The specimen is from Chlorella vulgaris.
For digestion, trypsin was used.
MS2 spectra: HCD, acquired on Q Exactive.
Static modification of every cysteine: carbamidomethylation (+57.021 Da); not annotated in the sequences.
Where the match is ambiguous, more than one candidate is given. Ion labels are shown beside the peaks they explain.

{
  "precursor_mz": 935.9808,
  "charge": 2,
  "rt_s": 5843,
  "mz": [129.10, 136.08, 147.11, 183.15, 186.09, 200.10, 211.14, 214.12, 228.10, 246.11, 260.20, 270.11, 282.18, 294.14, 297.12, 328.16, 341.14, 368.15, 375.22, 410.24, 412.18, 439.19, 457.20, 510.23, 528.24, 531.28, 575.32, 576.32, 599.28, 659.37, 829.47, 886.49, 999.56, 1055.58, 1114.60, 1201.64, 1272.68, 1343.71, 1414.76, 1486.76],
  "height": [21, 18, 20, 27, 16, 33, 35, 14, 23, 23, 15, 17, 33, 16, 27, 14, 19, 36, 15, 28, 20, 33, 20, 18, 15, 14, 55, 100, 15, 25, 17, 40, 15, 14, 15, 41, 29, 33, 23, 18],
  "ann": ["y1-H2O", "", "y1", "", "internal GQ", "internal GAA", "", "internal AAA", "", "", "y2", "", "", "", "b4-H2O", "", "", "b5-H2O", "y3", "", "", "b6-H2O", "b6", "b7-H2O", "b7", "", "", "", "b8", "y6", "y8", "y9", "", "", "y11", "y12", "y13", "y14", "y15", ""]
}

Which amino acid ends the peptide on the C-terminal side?
Lysine, written K.

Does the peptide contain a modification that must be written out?
Nope.

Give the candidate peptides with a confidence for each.
EGGAAAAAASDIGGLGQVDLK
Probability correct: 0.99
Other candidates: none close

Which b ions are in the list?
b6, b7 and b8.